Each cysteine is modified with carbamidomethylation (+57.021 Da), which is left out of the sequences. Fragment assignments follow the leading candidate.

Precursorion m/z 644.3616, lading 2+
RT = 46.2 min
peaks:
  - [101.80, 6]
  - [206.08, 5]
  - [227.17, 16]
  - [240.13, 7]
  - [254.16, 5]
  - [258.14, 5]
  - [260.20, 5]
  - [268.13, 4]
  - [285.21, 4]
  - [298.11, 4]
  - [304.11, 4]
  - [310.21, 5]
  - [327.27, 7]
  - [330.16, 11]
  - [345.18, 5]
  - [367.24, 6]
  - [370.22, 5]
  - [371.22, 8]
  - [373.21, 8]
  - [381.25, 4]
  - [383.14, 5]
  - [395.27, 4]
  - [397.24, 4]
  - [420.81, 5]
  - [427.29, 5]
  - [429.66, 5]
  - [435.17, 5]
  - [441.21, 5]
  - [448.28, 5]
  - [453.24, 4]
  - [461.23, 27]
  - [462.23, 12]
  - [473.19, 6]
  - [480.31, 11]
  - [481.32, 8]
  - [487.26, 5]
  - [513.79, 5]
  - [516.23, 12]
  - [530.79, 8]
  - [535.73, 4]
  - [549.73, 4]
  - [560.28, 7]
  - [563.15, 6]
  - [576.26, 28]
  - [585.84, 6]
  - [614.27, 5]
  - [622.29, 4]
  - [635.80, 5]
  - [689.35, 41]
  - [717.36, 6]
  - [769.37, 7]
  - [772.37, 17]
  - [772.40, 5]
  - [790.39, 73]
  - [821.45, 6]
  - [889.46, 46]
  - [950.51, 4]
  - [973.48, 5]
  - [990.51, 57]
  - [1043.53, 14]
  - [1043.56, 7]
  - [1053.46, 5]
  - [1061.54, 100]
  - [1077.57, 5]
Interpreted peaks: [(461.23, "y4"), (576.26, "y5"), (689.35, "y6"), (345.18, "y6++"), (790.39, "y7"), (889.46, "y8"), (990.51, "y9"), (1061.54, "y10"), (227.17, "b2"), (973.48, "y9-NH3"), (1043.53, "y10-H2O"), (381.25, "b4-H2O"), (330.16, "int(TID)"), (373.21, "int(ATVT)")]
Suggested sequence: LIATVTIDADQK, 99%
Molecular formula: C56H98N14O20; Calculated mass: 1286.7082 Da; Precursor error: +0.4 ppm; Intensity explained: 59%; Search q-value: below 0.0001; Stretches of unproven order: A9-K12

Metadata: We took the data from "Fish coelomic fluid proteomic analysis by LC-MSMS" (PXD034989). The digest was prepared with trypsin. The mass spectrometer used for acquisition was timsTOF Pro.